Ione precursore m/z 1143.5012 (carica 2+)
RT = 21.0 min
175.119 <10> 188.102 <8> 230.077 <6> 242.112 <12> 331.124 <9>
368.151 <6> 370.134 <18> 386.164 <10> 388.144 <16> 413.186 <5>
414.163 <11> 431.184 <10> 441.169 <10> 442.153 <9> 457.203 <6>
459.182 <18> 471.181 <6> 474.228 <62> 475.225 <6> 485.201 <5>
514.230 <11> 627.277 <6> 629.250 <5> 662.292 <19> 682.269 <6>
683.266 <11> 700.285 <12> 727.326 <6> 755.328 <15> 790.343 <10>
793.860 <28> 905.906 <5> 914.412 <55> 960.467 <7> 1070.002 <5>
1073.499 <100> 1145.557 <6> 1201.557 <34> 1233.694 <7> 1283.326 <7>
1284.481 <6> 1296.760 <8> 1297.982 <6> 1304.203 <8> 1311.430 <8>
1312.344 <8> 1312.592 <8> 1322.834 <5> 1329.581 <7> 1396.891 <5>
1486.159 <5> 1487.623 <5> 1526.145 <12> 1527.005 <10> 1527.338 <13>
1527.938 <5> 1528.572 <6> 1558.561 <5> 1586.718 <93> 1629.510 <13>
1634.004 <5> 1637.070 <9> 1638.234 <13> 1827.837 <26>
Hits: {"GSP[+15.9949]GPSGTP[+15.9949]GDTGP[+15.9949]P[+15.9949]GLQGMP[+15.9949]GER": "15%", "GSP[+15.9949]GP[+15.9949]SGTP[+15.9949]GDTGPP[+15.9949]GLQGMP[+15.9949]GER": "15%"}
The doubt is over which residue is modified.
Measured neutral mass: 2284.988 Da
Peak labels (best match):
175.119,y1 +R
474.228,y4 +P[+15.9949]GE
662.292,y6 +GM
790.343,y7 +Q
1073.499,y10 +P[+15.9949]GL
457.203,y4-NH3
242.112,int(GPS)
331.124,int(GDTG)

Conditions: The sample was digested using trypsin. Acquired on LTQ Orbitrap Velos.